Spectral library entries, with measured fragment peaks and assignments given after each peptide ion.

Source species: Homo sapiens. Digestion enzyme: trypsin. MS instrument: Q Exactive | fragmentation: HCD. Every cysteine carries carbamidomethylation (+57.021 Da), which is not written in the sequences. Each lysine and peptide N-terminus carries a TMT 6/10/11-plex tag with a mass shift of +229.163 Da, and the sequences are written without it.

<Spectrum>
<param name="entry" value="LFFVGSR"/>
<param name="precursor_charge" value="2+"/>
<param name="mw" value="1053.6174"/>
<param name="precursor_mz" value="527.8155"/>
<mass_to_charge>120.081 136.076 158.092 173.128 173.149 175.119 175.156 183.149 186.153 188.160 219.149 227.103 230.170 245.124 248.181 261.159 262.151 267.149 284.135 295.144 302.146 315.259 319.172 343.254 345.196 363.206 376.276 401.214 418.242 455.277 457.296 462.327 471.313 489.359 490.323 518.811 521.292 548.282 549.287 556.402 565.308 570.306 584.396 609.397 618.403 620.360 637.391 648.354 708.464 712.377 731.392 733.429 736.460 749.402 768.464 793.480 825.464 852.517 880.477 882.488 896.500 897.498 898.499 900.506</mass_to_charge>
<height>30 5 19 4 5 38 4 4 5 10 3 3 100 9 21 4 3 10 5 15 15 24 5 41 10 4 33 7 6 4 6 6 27 15 47 8 7 5 17 3 9 3 7 13 5 6 53 8 5 22 9 6 13 4 7 15 11 6 6 7 4 26 40 45</height>
<ann>"imm. F" "" "y1-NH3" "" "" "y1" "" "" "" "" "" "" "cleaved tag" "y2-NH3" "" "" "y2" "internal-FF-CO" "" "internal-FF" "y3-NH3" "a1" "y3" "b1" "" "" "" "y4-NH3" "y4" "" "" "a2" "" "" "b2" "precursor-H2O++" "" "y5-NH3" "" "" "y5" "" "" "a3" "" "" "b3" "" "a4" "y6" "" "" "b4" "" "" "b5" "" "" "" "" "" "" "" ""</ann>
</Spectrum>
ID confidence: high

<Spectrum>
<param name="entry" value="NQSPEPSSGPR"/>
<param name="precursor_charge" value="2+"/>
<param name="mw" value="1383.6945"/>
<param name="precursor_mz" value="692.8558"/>
<mass_to_charge>152.966 158.092 173.149 175.119 185.533 201.441 212.140 216.191 220.933 227.102 230.170 251.986 255.145 264.547 271.150 299.324 312.167 314.667 316.218 322.660 329.194 337.287 344.214 384.869 399.199 444.277 448.345 457.963 472.272 527.377 531.310 559.304 561.583 583.284 600.310 632.709 678.357 683.847 684.342 757.406 785.399 826.403 913.437 952.635 998.491 1024.476 1041.500 1056.514 1110.532 1155.539 1212.561 1226.575 1227.570 1229.587 1230.590</mass_to_charge>
<height>4 8 4 9 4 4 7 4 4 4 53 4 33 4 5 5 10 5 9 5 8 5 30 5 6 19 5 5 48 6 20 42 6 11 100 5 7 19 29 12 73 38 10 7 6 8 9 7 6 9 6 11 61 47 52</height>
<ann>"" "y1-NH3" "" "y1" "" "" "" "" "" "internal-PE" "cleaved tag" "" "y2-NH3" "" "" "" "y3-NH3" "" "a1" "" "y3" "" "b1" "" "y4-NH3" "a2" "" "" "b2" "" "a3" "b3" "" "y6-NH3" "y6" "" "" "precursor-H2O++" "precursor-NH3++" "a5" "b5" "y8" "y9" "" "" "y10-NH3" "y10" "b8" "" "" "" "" "" "" ""</ann>
</Spectrum>
ID confidence: high

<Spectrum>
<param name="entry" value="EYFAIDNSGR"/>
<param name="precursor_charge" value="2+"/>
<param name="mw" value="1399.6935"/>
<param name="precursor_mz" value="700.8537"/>
<mass_to_charge>120.081 158.092 172.108 175.119 185.092 188.160 189.087 195.076 199.071 215.114 217.083 230.170 232.140 248.181 283.144 300.119 302.146 311.139 319.172 331.218 345.197 359.213 376.276 382.176 415.206 416.189 433.215 458.284 475.344 494.282 522.277 527.303 531.216 545.314 548.242 590.372 641.351 661.327 669.344 674.357 691.417 691.849 712.387 732.364 740.382 742.428 745.430 773.424 778.453 825.469 842.447 853.464 860.458 879.432 968.491 989.495 990.500 1042.495 1082.535 1171.537 1242.575 1243.573 1245.578 1246.583</mass_to_charge>
<height>4 23 7 25 8 9 6 4 7 7 10 68 7 5 8 10 12 6 9 38 12 61 35 9 5 21 100 10 39 17 33 6 7 14 9 15 14 6 52 49 9 7 12 20 62 5 5 27 10 6 13 22 14 17 41 6 9 34 7 10 22 55 26 35</height>
<ann>"imm. F" "y1-NH3" "" "y1" "" "" "" "" "" "y2-NH3" "" "cleaved tag" "y2" "" "internal-YF-CO" "" "y3-NH3" "internal-YF" "y3" "a1" "" "b1" "" "internal-YFA" "y4-H2O" "y4-NH3" "y4" "" "" "a2" "b2" "" "y5-NH3" "" "y5" "" "a3" "y6" "b3" "" "" "precursor-H2O++" "a4" "y7" "b4" "" "" "" "" "a5" "" "b5" "" "y8" "b6" "" "" "y9" "b7" "" "" "" "" ""</ann>
</Spectrum>
ID confidence: high